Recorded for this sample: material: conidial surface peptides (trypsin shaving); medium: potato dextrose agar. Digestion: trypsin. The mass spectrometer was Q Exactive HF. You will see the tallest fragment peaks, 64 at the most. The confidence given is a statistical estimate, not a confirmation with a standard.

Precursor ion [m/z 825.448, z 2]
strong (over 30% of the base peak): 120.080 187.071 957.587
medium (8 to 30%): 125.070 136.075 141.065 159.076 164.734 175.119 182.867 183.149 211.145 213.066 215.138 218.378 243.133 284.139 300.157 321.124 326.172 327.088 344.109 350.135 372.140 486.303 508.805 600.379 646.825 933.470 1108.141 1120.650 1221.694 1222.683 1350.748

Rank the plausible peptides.
GEIETYPLFLQAIR
Probability: 99%

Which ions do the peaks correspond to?
957.59 -> y8; 187.07 -> b2; 120.08 -> imm(F); 1120.65 -> y9; 243.13 -> internal EI; 175.12 -> y1; 136.08 -> imm(Y); 211.15 -> internal PL; 600.38 -> y5; 159.08 -> a2; 1221.69 -> y10; 215.14 -> internal EI-CO; 183.15 -> internal PL-CO; 1350.75 -> y11; 300.16 -> b3

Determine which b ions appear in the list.
b2 and b3.